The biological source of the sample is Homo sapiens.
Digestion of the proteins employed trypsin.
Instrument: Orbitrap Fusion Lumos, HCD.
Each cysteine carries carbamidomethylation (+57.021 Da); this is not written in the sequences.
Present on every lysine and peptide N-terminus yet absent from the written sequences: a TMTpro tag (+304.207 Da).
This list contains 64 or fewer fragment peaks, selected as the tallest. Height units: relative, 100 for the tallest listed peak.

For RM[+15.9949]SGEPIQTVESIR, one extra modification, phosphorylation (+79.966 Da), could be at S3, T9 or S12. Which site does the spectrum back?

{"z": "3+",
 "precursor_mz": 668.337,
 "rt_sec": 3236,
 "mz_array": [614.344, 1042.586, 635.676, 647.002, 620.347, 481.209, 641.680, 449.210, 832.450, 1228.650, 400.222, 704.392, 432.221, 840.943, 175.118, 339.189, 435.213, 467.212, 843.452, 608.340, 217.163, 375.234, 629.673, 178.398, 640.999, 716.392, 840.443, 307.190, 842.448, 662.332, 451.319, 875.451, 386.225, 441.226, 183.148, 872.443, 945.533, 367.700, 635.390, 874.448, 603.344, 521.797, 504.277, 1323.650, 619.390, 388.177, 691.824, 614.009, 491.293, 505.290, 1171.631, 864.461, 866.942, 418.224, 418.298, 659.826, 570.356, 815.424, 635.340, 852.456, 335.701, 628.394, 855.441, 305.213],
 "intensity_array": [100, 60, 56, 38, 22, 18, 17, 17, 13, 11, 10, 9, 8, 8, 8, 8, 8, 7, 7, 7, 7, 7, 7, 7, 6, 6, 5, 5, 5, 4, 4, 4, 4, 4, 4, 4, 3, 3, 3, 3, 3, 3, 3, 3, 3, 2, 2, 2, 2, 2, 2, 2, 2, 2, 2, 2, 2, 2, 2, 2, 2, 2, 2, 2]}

ion(s): b5(2+) at 481.209, y7 at 832.450 and y9 at 1042.586 | fits: S3 | does not fit: T9. S3 fits b5(2+) at 481.209, y7 at 832.450 and y9 at 1042.586; the alternative, S12, fails to. The modification resides on S3; written in full, RM[+15.9949]S[+79.9663]GEPIQTVESIR.

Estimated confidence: confident, 99%
Assignments: 175.118 y1, 305.213 intact tag, 339.189 b3-H3PO4(2+), 367.700 b4-H3PO4(2+), 375.234 y3, 388.177 b3(2+), 432.221 b5-H3PO4(2+), 481.209 b5(2+), 504.277 y4, 521.797 y9(2+), 603.344 y5, 635.676 prec-H3PO4(3+), 647.002 prec-CH4SO(3+), 662.332 prec-H2O(3+), 691.824 b9-H2O(2+), 704.392 y6, 815.424 y7-NH3, 832.450 y7, 945.533 y8, 1042.586 y9, 1171.631 y10, 1228.650 y11